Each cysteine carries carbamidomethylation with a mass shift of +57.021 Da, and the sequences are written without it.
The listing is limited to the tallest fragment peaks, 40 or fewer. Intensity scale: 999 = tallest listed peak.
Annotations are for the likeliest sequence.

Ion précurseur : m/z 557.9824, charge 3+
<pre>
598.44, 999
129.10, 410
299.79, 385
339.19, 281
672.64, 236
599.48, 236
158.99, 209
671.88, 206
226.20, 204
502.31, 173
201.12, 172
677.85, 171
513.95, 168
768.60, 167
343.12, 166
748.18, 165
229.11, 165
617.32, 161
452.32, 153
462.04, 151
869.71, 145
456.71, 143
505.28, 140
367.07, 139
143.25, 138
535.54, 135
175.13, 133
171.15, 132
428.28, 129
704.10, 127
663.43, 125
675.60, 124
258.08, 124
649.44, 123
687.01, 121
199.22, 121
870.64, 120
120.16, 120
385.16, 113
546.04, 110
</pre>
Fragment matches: 598.44 y(5); 299.79 y(5)^2; 768.60 y(7) +GI; 869.71 y(8) +T; 129.10 b(2) +GA; 258.08 b(3) +E; 339.19 b(4)-H2O; 120.16 imm(F); 599.48 y(5)+i
Best match: GAEVVEFATGIPQLLK
Probability: 0.90
Runners-up: none close
Mass error: +0.6 ppm
Share of listed intensity explained: 38%
Cleavages seen: 5 of 15
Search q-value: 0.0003
Neutral mass: 1670.925 Da
Order taken from the database: G1-A2, V4-A8, G10-I11, P12-K16

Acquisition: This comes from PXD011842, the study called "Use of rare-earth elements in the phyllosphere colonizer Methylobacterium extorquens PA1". The biological source of the sample is Methylorubrum extorquens PA1. Sample conditions: strain: PA1; material: bacterial cells. The digesting enzyme was trypsin. Instrument and fragmentation method: Orbitrap Fusion, HCD. The fragment scans are low resolution (about ±0.5 m/z).